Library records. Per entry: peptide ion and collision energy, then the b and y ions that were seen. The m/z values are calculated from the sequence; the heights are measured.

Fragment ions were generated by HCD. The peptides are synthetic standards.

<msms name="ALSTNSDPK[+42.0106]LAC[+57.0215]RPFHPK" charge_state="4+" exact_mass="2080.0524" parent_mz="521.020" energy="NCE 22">
<mz_array>464.924 696.882 563.303 632.984 185.128 854.933 506.761 689.310 797.912 754.396 503.266 570.291 648.356 244.166 272.160 471.242 487.251 603.974 478.738 574.283</mz_array>
<intensity_array>1.000 0.780 0.260 0.240 0.170 0.150 0.130 0.130 0.110 0.070 0.050 0.050 0.050 0.040 0.030 0.030 0.030 0.030 0.020 0.020</intensity_array>
<annotation>"y11+++" "y11++" "y9++" "y16+++" "b2" "y14++" "y8++" "b7" "y13++" "y12++" "y12+++" "y14+++" "y10++" "y2" "b3" "y7++" "b5" "y15+++" "b9++" "b6"</annotation>
</msms>

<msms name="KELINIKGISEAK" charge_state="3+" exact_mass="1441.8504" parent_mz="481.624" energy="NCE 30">
<mz_array>604.330 484.313 434.225 218.150 371.229 547.309 147.113 480.280 258.145 356.224 366.716 347.193 732.425 896.556 959.552 420.271 613.361</mz_array>
<intensity_array>1.000 0.360 0.350 0.280 0.170 0.140 0.130 0.130 0.120 0.090 0.050 0.040 0.040 0.030 0.030 0.020 0.020</intensity_array>
<annotation>"y6" "b4" "y4" "y2" "b3" "y5" "y1" "y9++" "b2" "b6++" "y7++" "y3" "y7" "b8" "y9" "b7++" "b11++"</annotation>
</msms>

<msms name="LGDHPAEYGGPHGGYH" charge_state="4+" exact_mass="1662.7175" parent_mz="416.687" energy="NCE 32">
<mz_array>156.077 433.183 472.704 260.629 391.172 570.242 572.744 285.625 376.162 334.151 520.251 537.225 781.338 362.662 667.295 944.401 423.199 724.316 360.669 470.712 499.222 296.148 411.188 442.201 997.437 212.103 319.140 1144.481</mz_array>
<intensity_array>1.000 0.420 0.260 0.250 0.200 0.190 0.160 0.130 0.130 0.120 0.110 0.110 0.110 0.090 0.080 0.080 0.070 0.070 0.050 0.050 0.050 0.040 0.040 0.040 0.040 0.030 0.030 0.030</intensity_array>
<annotation>"y1" "y4" "y9++" "b5++" "y8++" "y5" "y11++" "y5++" "y3" "y6++" "b5" "y10++" "y8" "y7++" "y6" "y9" "b4" "y7" "b7++" "b9++" "b10++" "b6++" "b12+++" "b8++" "b10" "b4++" "y2" "y11"</annotation>
</msms>

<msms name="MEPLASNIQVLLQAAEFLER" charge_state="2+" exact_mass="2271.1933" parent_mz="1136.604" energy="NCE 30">
<mz_array>1189.658 1416.785 1076.573 1288.726 963.489 835.431 261.090 564.314 764.394 175.119 1730.944 693.357 1529.869 542.264 1006.562 358.143 1643.911 856.423 417.246 304.162 471.227 743.339 629.296 984.482 1083.550 1801.981 1196.634</mz_array>
<intensity_array>1.000 0.880 0.660 0.630 0.610 0.590 0.380 0.350 0.330 0.240 0.240 0.230 0.230 0.220 0.220 0.190 0.180 0.170 0.160 0.100 0.100 0.100 0.080 0.070 0.070 0.070 0.030</intensity_array>
<annotation>"y10" "y12" "y9" "y11" "y8" "y7" "b2" "y4" "y6" "y1" "y15" "y5" "y13" "b5" "y18++" "b3" "y14" "b8" "y3" "y2" "b4" "b7" "b6" "b9" "b10" "y16" "b11"</annotation>
</msms>

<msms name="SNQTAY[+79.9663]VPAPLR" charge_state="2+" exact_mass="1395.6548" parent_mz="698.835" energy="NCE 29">
<mz_array>553.346 1067.529 966.481 895.444 652.414 385.256 202.082 330.141 431.188 175.119 502.226 745.255 456.293 598.297 844.324 483.744 288.203</mz_array>
<intensity_array>1.000 0.980 0.920 0.760 0.360 0.350 0.180 0.170 0.120 0.060 0.050 0.050 0.040 0.040 0.040 0.020 0.010</intensity_array>
<annotation>"y5" "y9" "y8" "y7" "y6" "y3" "b2" "b3" "b4" "y1" "b5" "b6" "y4" "y10++" "b7" "y8++" "y2"</annotation>
</msms>

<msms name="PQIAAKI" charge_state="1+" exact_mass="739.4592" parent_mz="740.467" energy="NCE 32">
<mz_array>226.119 339.203 410.240 481.277 609.372 402.271 515.355 260.197 331.234 643.414</mz_array>
<intensity_array>1.000 0.610 0.550 0.350 0.190 0.180 0.150 0.090 0.070 0.030</intensity_array>
<annotation>"b2" "b3" "b4" "b5" "b6" "y4" "y5" "y2" "y3" "y6"</annotation>
</msms>